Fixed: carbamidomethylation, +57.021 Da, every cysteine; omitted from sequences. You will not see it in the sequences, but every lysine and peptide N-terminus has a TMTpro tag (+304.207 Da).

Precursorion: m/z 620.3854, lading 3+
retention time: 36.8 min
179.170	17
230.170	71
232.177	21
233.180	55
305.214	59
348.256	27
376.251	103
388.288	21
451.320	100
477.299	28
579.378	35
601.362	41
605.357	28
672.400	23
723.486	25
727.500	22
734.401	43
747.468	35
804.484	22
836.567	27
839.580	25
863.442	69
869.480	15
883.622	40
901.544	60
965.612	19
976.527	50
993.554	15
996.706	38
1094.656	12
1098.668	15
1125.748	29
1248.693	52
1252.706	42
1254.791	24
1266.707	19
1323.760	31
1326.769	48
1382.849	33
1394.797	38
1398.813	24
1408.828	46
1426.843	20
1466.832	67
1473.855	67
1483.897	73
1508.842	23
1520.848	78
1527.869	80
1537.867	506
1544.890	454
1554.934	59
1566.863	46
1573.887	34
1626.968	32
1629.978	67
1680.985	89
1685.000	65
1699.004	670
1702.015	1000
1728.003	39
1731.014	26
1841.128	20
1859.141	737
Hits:
- ATQEELKK (strong, 90%)
Mass error: -0.1 ppm | Share of listed intensity explained: 26% | Backbone bonds with an ion: 7 of 7 | Taxon: Rattus norvegicus | Measured neutral mass: 1858.134 Da
Marked peaks: 305.214 intact tag; 348.256 a1+; 376.251 b1+; 451.320 y1+; 477.299 b2+; 605.357 b3+; 734.401 b4+; 863.442 b5+; 883.622 y2+; 976.527 b6+; 996.706 y3+; 1125.748 y4+; 1254.791 y5+; 1382.849 y6+; 1408.828 b7+; 1483.897 y7+; 1859.141 precursor+

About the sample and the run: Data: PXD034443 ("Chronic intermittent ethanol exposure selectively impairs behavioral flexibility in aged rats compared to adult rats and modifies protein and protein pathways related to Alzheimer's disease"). Species of origin: Rattus norvegicus. Sample details: material: hippocampus; time: aged (70 weeks old at start); tmt mix: ethanol gavage and water gavage rats; fraction: 4. The protein sample was treated with trypsin for digestion. The experiment used Q Exactive HF as its mass spectrometer.